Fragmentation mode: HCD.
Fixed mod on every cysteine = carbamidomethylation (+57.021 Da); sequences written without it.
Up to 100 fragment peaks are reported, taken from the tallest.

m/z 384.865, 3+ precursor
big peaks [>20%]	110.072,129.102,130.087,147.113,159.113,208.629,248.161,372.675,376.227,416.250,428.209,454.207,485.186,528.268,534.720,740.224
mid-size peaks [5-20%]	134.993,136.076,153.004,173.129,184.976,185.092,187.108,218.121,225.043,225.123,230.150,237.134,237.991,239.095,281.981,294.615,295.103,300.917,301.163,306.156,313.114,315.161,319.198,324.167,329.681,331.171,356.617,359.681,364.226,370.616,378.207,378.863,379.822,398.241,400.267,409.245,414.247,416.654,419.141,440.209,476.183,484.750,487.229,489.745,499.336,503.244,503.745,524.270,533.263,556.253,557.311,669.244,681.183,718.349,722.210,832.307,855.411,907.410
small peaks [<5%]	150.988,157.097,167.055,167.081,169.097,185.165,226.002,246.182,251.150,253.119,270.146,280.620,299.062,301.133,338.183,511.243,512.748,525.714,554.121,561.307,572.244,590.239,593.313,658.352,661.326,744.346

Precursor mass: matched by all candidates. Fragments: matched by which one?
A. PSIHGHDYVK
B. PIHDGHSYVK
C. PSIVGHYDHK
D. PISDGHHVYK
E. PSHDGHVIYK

Result: A, PSIHGHDYVK.

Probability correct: 99%
Interpreted peaks: imm(H) (110.07), y1-18 (129.10), y1-17 (130.09), imm(Y) (136.08), y1 (147.11), a2 (157.10), b2-18 (167.08), b2 (185.09), b4(2+) (218.12), y2 (246.18), b6-18(2+) (306.16), b6(2+) (315.16), y5(2+) (331.17), internal SIH (338.18), y6(2+) (359.68), b7(2+) (372.68), precursor-18(3+) (378.86), y3 (409.25), y7(2+) (428.21), b8(2+) (454.21), y8(2+) (484.75), b9(2+) (503.75), y4 (524.27), y9(2+) (528.27), y5 (661.33), y6 (718.35), b7 (744.35), y7 (855.41), b8 (907.41)